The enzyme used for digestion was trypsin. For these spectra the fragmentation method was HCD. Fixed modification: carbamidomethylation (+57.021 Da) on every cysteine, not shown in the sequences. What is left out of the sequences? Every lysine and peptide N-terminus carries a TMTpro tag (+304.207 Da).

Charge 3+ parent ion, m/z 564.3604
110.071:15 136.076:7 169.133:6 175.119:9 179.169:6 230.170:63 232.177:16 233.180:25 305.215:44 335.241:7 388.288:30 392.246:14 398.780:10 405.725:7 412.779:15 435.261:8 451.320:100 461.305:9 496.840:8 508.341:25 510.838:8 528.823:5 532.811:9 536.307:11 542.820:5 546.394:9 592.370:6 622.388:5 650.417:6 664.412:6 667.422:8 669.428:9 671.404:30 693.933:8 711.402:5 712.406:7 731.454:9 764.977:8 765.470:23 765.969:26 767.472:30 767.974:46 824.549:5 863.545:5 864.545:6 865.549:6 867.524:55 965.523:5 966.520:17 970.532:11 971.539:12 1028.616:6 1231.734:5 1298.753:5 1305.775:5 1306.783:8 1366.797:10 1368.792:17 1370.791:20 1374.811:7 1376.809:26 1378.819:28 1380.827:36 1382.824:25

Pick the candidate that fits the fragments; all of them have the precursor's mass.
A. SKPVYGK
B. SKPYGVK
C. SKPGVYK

Answer A: SKPVYGK. Matches (b and y ions) = 11 for A, 7 for B and 7 for C.

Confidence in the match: 99%
What each peak is: 451.320 -> y1, 508.341 -> y2, 671.404 -> y3, 867.524 -> y5, 650.417 -> y6^2, 392.246 -> b1, 824.549 -> b2, 412.779 -> b2^2, 461.305 -> b3^2, 510.838 -> b4^2, 592.370 -> b5^2, 136.076 -> imm Y, 305.215 -> cleaved tag